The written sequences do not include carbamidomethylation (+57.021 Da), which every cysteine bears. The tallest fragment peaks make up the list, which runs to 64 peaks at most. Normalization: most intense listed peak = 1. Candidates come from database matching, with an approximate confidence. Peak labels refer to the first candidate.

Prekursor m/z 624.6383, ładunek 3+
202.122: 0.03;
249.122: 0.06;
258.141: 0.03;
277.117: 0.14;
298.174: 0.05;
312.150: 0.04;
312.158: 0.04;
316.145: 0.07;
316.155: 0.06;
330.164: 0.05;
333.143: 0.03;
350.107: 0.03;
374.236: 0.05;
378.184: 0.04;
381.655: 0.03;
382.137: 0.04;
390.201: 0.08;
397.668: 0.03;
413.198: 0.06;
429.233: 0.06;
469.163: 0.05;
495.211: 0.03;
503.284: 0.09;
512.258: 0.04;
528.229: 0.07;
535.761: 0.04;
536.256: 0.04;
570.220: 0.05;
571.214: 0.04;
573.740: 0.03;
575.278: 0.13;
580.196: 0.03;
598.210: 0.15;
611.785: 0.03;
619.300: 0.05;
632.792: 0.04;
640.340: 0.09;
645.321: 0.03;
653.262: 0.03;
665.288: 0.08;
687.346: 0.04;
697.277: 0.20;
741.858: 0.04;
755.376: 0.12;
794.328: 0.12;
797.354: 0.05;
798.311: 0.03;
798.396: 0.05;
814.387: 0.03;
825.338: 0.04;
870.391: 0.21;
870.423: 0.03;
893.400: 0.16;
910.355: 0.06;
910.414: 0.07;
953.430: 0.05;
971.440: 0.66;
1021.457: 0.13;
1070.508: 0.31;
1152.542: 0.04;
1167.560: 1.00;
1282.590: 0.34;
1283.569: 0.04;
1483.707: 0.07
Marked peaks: y_10 1167.560, y_8 971.440, y_11 1282.590, y_9 1070.508, y_7 870.391, b_2 277.117, y_10-H2O^2 575.278, y_6 755.376, y_4 503.284, y_5 640.340, b_3 390.201, int PVTDDH 665.288, int PVTDD 528.229, int LSLD 429.233, a_2 249.122, y_14^2 798.396, int PVT 298.174, int ELS 330.164, y_3 374.236, y_8-H2O 953.430, int TDDH 469.163, y_13^2 741.858, y_9^2 535.761, y_11-H2O^2 632.792, y_5-NH3^2 312.158, y_6^2 378.184, int DHE 382.137, y_2-NH3 258.141
Candidates:
- FELSLDPVTDDHEVQK | 99%
PTMs: none; Calculated mass: 1870.8949 Da; Mass error: -1.0 ppm; Intensity explained: 66%; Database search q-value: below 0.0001; Observed mass: 1870.893 Da; Order not fixed by the main ion series: F1-E2, S4-L5, V14-K16

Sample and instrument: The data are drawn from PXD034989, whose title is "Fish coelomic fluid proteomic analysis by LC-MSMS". Enzymatic digestion was performed using trypsin. Measured on timsTOF Pro.